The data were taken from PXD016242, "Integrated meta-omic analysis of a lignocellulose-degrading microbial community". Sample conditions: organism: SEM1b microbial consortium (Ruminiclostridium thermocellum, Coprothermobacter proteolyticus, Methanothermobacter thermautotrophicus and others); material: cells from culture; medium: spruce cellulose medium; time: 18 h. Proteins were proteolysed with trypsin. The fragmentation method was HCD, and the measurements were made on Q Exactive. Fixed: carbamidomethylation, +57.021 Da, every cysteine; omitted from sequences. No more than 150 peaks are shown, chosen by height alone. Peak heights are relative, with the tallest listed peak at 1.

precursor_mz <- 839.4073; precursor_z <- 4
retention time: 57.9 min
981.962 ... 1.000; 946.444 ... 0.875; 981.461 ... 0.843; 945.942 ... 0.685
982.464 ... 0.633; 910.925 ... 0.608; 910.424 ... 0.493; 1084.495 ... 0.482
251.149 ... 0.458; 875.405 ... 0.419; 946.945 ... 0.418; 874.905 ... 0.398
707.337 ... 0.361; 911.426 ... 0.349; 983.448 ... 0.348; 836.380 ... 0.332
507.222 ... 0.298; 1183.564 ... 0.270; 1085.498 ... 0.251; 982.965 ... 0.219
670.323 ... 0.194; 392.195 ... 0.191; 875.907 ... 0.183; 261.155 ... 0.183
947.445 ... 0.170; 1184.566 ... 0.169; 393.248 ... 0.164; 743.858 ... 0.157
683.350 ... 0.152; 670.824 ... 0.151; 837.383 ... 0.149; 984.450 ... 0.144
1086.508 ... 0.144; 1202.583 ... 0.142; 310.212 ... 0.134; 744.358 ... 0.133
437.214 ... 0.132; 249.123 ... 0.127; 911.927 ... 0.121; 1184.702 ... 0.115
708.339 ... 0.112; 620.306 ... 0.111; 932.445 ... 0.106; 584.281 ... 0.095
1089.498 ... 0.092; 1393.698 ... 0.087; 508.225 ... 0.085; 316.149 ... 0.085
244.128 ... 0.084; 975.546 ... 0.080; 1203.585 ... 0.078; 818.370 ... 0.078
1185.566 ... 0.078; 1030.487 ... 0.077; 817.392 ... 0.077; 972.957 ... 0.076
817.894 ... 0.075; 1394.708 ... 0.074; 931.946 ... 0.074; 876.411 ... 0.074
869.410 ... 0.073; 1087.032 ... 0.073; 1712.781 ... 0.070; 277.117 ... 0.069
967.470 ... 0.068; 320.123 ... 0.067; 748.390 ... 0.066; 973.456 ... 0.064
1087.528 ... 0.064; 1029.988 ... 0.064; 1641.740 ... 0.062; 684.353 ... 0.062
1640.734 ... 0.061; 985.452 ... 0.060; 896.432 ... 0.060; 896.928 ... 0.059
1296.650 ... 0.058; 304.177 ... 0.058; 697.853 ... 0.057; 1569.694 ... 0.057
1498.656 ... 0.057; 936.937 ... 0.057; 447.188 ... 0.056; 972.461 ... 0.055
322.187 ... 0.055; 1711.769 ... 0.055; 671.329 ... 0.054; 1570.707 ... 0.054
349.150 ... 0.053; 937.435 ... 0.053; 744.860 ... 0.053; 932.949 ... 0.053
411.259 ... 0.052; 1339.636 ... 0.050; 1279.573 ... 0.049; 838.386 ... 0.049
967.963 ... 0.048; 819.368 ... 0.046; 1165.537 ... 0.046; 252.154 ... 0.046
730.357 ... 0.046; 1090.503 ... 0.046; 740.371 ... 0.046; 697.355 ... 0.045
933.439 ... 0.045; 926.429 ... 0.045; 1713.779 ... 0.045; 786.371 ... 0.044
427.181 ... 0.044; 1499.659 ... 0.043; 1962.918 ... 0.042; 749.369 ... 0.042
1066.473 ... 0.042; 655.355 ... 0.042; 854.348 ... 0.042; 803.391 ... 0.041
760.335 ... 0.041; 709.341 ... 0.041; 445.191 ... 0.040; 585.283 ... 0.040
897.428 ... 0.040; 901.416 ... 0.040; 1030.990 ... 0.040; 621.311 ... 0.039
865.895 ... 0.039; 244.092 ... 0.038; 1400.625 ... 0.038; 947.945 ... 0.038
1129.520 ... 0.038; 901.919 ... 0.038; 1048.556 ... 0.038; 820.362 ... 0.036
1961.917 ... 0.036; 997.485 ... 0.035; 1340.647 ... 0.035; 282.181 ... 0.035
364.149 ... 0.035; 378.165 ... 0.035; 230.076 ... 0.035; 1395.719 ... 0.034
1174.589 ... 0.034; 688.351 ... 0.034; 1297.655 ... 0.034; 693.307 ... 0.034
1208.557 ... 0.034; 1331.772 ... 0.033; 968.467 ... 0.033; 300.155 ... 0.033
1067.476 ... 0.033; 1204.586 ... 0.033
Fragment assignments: 261.16 is y2 +NK | 392.20 is y3 +M | 507.22 is y4 +D | 620.31 is y5 +I | 707.34 is y6 +S | 836.38 is y7 +E | 983.45 is y8 +F | 1084.50 is y9 +T | 1183.56 is y10 +V | 1296.65 is y11 +I | 1393.70 is y12 +P | 697.36 is y12^2 | 251.15 is b2 +HL | 322.19 is b3 +A | 437.21 is b4 +D | 584.28 is b5 +F | 683.35 is b6 +V | 740.37 is b7 +G | 869.41 is b8 +E | 926.43 is b9 +G | 1089.50 is b10 +Y | 1202.58 is b11 +L | 1339.64 is b12 +H | 670.32 is b12^2 | 743.86 is b13^2 +F | 817.39 is b14^2 +F | 874.91 is b15^2 +D | 910.42 is b16^2 +A | 945.94 is b17^2 +A | 1961.92 is b18 +A | 981.46 is b18^2 | 1029.99 is b19^2 +P | 244.13 is y2-NH3 | 818.37 is y7-H2O | 688.35 is y12-H2O^2 | 304.18 is b3-H2O | 865.90 is b15-H2O^2 | 901.42 is b16-H2O^2 | 936.94 is b17-H2O^2 | 972.46 is b18-H2O^2 | 655.36 is a6 | 1174.59 is a11 | 244.09 is int(GEG) | 249.12 is int(TF) | 277.12 is int(FE) | 282.18 is int(API) | 300.16 is int(LAD) | 310.21 is int(PIV) | 316.15 is int(SID) | 364.15 is int(FES) | 378.17 is int(TFE) | 411.26 is int(PIVT) | 445.19 is int(ESID) | 447.19 is int(SIDM) | 252.15 is b2 isotope | 508.23 is y4 isotope | 585.28 is b5 isotope | 621.31 is y5 isotope | 670.82 is b12^2 isotope | 671.33 is b12^2 2nd isotope | 684.35 is b6 isotope | 697.85 is y12^2 isotope | 708.34 is y6 isotope | 709.34 is y6 2nd isotope | 744.36 is b13^2 isotope | 744.86 is b13^2 2nd isotope | 817.89 is b14^2 isotope | 819.37 is y7-H2O isotope | 837.38 is y7 isotope | 838.39 is y7 2nd isotope | 875.41 is b15^2 isotope | 875.91 is b15^2 2nd isotope | 876.41 is b15^2 3rd isotope | 901.92 is b16-H2O^2 isotope | 910.93 is b16^2 isotope | 911.43 is b16^2 2nd isotope | 911.93 is b16^2 3rd isotope | 937.44 is b17-H2O^2 isotope | 946.44 is b17^2 isotope | 946.95 is b17^2 2nd isotope | 947.45 is b17^2 3rd isotope | 972.96 is b18-H2O^2 isotope | 973.46 is b18-H2O^2 2nd isotope | 981.96 is b18^2 isotope | 982.46 is b18^2 2nd isotope | 982.97 is b18^2 3rd isotope | 984.45 is y8 isotope | 985.45 is y8 2nd isotope | 1030.49 is b19^2 isotope | 1030.99 is b19^2 2nd isotope | 1085.50 is y9 isotope | 1086.51 is y9 2nd isotope | 1090.50 is b10 isotope | 1184.57 is y10 isotope | 1185.57 is y10 2nd isotope | 1203.59 is b11 isotope | 1204.59 is b11 2nd isotope | 1297.66 is y11 isotope | 1340.65 is b12 isotope | 1394.71 is y12 isotope | 1395.72 is y12 2nd isotope | 1962.92 is b18 isotope
Leading candidate: HLADFVGEGYLHFFDAAAPIVTFESIDMNK - near certain, 99%
Modifications: none
Molecular formula: C156H224N36O45S
Calculated mass: 3353.6067 Da
Precursor mass error: -2.0 ppm
From protein: Methylenetetrahydrofolate--tRNA-(uracil-5-)-methyltransferase TrmFO (trmFO, A3DCM0)
Protein's organism: Acetivibrio thermocellus
Measured neutral mass: 3353.600 Da
Order not shown by the fragments: H1-L2, N29-K30